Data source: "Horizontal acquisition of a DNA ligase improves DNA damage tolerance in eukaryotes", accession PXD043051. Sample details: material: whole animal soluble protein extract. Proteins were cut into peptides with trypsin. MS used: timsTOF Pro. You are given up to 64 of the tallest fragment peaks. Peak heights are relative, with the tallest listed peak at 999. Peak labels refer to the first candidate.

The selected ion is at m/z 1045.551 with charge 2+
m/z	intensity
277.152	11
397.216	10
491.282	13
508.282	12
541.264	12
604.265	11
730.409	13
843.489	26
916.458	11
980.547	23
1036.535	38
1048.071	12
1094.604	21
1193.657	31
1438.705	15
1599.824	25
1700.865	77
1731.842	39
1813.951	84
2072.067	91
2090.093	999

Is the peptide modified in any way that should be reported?
Modifications to report: none.

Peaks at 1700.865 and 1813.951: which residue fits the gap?
That is a gap of 113.086, so it matches leucine or isoleucine (L/I) (residue mass 113.084).

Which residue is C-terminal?
Lysine, i.e. K.

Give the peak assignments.
p = 2090.093 | y15 = 1813.951 | y14 = 1700.865 | b14 = 1731.842 | p-H2O++ = 1036.535 | y10 = 1193.657 | y7 = 843.489 | y13 = 1599.824 | y8 = 980.547 | y9 = 1094.604 | b4 = 491.282 | y6 = 730.409 | b2 = 277.152

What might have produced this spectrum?
1. YLITYNEVNHLNEQVLK [99%]

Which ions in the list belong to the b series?
b2, b4 and b14.

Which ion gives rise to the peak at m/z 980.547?
m/z 980.547 is y8: the last 8 residues (HLNEQVLK), charge 1+.

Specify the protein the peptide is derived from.
Uncharacterized protein (EDS130_LOCUS11924, A0A814CPH4, Adineta ricciae), residues 2667 to 2683; the same sequence is also encoded elsewhere (other genes: 2).